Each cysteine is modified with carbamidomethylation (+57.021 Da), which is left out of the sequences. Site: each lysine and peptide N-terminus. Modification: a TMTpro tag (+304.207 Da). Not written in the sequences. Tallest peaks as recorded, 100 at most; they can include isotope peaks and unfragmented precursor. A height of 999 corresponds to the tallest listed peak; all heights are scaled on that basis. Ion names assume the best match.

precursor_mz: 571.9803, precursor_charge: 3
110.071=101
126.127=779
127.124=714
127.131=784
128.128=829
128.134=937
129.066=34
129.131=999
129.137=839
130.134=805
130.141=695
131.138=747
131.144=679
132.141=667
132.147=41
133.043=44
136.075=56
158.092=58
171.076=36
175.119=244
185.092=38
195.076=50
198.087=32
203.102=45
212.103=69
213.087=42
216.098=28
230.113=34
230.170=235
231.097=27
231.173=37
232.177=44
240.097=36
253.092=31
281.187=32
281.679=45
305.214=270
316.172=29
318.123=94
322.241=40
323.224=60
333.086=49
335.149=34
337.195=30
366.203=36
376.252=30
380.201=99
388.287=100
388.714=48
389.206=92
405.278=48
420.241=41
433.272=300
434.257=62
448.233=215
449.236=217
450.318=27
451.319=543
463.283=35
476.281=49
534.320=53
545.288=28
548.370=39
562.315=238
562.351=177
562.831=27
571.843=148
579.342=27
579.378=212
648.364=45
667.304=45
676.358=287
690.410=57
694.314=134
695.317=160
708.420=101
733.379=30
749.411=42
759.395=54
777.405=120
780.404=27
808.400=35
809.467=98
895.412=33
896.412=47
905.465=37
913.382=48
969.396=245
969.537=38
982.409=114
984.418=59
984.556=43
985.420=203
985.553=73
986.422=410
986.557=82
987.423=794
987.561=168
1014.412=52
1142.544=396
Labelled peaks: y1 at 451.319; y2 at 579.378; y3 at 708.420; y4 at 809.467; b1 at 433.272; b2 at 562.315; b3 at 676.358; b4 at 777.405; b5 at 905.465; y2-NH3 at 562.351; y2-NH3(2+) at 281.679; y3-H2O at 690.410; b2-NH3 at 545.288; b4-H2O at 759.395; a1 at 405.278; a2 at 534.320; a3 at 648.364; a4 at 749.411; intact tag at 305.214; reporter at 126.127; reporter at 127.124; reporter at 127.131; reporter at 128.128; reporter at 128.134; reporter at 129.131; reporter at 129.137; reporter at 130.134; reporter at 130.141; reporter at 131.138; reporter at 131.144; reporter at 132.141; reporter at 132.147
Proposed peptide: QENTQTEQK
Match confidence: 99%
Competing matches: none found
PTMs: only the fixed ones
Theoretical neutral mass: 1712.9190 Da
Cleavages seen: 8 of 8
Taxon: Mus musculus

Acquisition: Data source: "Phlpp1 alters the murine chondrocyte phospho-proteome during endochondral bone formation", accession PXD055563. Species: Mus musculus. The sample: material: chondrocytes; extract: total protein (unenriched); fraction: 05. Digestion enzyme: trypsin. MS/MS acquired on Orbitrap Fusion Lumos.